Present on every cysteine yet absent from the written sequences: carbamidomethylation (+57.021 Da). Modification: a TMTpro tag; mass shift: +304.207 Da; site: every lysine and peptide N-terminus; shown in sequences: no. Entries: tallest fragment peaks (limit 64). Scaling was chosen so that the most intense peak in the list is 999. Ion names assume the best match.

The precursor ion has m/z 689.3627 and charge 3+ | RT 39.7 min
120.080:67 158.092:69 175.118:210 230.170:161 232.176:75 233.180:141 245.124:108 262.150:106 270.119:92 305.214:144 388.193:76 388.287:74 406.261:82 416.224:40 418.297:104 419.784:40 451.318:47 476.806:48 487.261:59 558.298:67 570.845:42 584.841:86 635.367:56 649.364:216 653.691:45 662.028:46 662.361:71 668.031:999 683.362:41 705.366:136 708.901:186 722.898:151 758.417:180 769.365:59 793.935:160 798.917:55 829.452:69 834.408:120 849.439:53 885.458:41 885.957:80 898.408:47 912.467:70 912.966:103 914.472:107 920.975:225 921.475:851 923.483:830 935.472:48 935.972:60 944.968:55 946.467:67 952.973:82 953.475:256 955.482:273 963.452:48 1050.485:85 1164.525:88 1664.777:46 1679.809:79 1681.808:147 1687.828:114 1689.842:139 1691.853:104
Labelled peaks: y1 (175.12) | y2 (262.15) | y7 (769.37) | y8 (898.41) | b1 (406.26) | b2(2+) (419.78) | b3(2+) (476.81) | b5(2+) (584.84) | b6(2+) (649.36) | b7(2+) (722.90) | b8(2+) (758.42) | b9(2+) (793.94) | b10(2+) (829.45) | y1-17 (158.09) | y2-17 (245.12) | y4-64 (416.22) | y5-64 (487.26) | y6-64 (558.30) | y7-64 (705.37) | y8-64 (834.41) | y9-64 (963.45) | y10-64 (1050.49) | y11-64 (1164.53) | p-64(3+) (668.03) | p-18(3+) (683.36) | Imm-F (120.08) | cleaved tag (305.21)
Peptide candidates:
#1 TKNSEEFAAAM(ox)SR, very strong, 99%
Modifications: oxidation on M11; Chemical formula: C75[13C]14H146N20[15N]4O29S; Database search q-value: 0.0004; Protein match: Apolipoprotein B-100 (APOB, P04114); Stretches of unproven order: S4-E5

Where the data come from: The sample under study is from Homo sapiens. Proteolysis was carried out with trypsin. Fragment spectra were generated by HCD and measured on Orbitrap Exploris 480.